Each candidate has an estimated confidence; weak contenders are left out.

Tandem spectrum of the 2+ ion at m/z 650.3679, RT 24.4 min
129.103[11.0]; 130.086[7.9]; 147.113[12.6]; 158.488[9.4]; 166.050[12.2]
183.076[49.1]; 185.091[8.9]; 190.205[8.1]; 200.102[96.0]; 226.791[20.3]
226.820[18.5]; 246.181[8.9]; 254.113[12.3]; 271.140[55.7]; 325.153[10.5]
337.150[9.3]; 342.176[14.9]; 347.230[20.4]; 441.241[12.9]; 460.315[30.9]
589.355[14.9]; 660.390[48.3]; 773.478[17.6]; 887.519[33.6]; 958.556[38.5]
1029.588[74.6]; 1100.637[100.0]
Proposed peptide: AQAAANIAELTVK
Probability correct: 99%
Also possible: n/a
Modified residues: none
Molecular formula: C56H98N16O19
Precursor error: +1.4 ppm
Share of listed intensity explained: 87%
Bond coverage: 11 of 12
Residues the ladder does not order: A1-Q2
Annotated peaks: 129.103 (y1-H2O) | 130.086 (y1-NH3) | 147.113 (y1) | 183.076 (b2-NH3) | 200.102 (b2) | 246.181 (y2) | 254.113 (b3-NH3) | 271.140 (b3) | 325.153 (b4-NH3) | 342.176 (b4) | 347.230 (y3) | 460.315 (y4) | 589.355 (y5) | 660.390 (y6) | 773.478 (y7) | 887.519 (y8) | 958.556 (y9) | 1029.588 (y10) | 1100.637 (y11)

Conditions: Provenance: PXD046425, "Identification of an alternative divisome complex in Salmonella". Sample species: Salmonella enterica subsp. enterica serovar Typhimurium str. SL1344. Experimental condition: strain: SL1344; material: membrane protein pull-down; genotype: deletion of PBP3SAL; medium: LB pH 4.6; time: mid-exponential phase; extract: NP-40 solubilised membrane proteins. Proteins were cut into peptides with trypsin. Source instrument: Orbitrap Exploris 240.